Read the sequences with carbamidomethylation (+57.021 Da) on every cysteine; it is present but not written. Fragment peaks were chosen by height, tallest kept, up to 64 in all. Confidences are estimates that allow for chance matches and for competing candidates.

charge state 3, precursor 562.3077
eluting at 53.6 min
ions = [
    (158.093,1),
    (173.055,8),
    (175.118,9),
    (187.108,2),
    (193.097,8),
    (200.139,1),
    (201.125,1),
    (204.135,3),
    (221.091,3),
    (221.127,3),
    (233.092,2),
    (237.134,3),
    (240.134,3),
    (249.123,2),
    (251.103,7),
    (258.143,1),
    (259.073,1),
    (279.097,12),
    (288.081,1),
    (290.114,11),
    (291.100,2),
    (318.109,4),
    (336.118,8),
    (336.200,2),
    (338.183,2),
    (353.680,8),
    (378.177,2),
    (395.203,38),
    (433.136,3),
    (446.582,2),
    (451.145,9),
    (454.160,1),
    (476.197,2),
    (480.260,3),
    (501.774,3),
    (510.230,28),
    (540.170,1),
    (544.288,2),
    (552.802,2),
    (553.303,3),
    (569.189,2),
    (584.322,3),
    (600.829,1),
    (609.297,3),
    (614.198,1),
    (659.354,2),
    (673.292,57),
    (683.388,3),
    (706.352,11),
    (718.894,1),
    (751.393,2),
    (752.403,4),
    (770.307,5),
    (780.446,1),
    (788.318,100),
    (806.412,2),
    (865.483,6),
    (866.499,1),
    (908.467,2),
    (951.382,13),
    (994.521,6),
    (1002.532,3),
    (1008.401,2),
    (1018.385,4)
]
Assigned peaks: 175.118 -> y_1 +R; 480.260 -> y_4 +GTF; 609.297 -> y_5 +E; 706.352 -> y_6 +P; 353.680 -> y_6 2+; 1002.532 -> y_9 +PAK; 501.774 -> y_9 2+; 600.829 -> y_11 2+ +VV; 446.582 -> y_12 3+ +H; 718.894 -> y_13 2+ +V; 249.123 -> b_2 +TF; 584.322 -> b_5 +VHV; 683.388 -> b_6 +V; 780.446 -> b_7 +P; 158.093 -> y_1-NH3; 221.127 -> a_2
Best hit: TFVHVVPAKPEGTFR, 0.90
Elemental formula: C79H121N21O20 | Monoisotopic mass: 1683.9097 Da | Mass error: -5.0 ppm | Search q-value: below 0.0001 | Measured neutral mass: 1683.901 Da

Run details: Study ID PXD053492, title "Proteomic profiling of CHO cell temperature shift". This one is from Cricetulus griseus. Conditions of this sample: strain: CHO-K1 (monoclonal antibody producing); material: cells; medium: SFM-II; treatment: 37 °C (no shift). Protease: trypsin. Note that the data were acquired on Orbitrap Eclipse with HCD fragmentation.